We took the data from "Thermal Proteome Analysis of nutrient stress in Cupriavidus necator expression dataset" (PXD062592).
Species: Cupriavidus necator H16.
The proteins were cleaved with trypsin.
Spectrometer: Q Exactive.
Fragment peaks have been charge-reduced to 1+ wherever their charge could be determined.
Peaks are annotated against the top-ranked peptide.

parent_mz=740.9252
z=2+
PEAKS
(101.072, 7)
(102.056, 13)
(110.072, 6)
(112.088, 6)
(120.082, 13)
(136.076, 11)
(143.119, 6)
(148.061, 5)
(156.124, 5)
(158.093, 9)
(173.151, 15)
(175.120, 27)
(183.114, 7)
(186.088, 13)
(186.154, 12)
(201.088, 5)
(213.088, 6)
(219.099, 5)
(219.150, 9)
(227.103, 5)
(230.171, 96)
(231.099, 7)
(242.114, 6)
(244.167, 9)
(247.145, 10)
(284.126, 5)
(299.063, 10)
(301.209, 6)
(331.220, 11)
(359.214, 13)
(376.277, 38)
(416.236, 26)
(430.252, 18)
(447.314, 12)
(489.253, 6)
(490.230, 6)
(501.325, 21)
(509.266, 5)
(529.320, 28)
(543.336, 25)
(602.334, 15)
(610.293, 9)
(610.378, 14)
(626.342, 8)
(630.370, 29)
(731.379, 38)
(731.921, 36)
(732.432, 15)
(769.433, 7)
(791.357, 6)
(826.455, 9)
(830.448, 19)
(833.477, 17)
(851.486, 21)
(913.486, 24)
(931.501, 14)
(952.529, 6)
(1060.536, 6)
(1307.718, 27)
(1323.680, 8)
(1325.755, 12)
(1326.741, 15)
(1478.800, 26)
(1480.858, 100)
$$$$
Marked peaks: 376.277 is y1 +K[+229.1629]; 447.314 is y2 +A; 610.378 is y3 +Y; 851.486 is y5 +P[+15.9949]Q; 952.529 is y6 +T; 359.214 is b1 +[+229.1629]-E; 416.236 is b2 +G; 529.320 is b3 +I; 630.370 is b4 +T; 331.220 is a1; 501.325 is a3; 731.921 is precursor-H2O(2+); 101.072 is immonium Q; 102.056 is immonium E; 136.076 is immonium Y; 230.171 is intact tag
Best match: [+229.1629]-EGITP[+15.9949]QYAK[+229.1629] 0.75
Observed mass: 1479.836 Da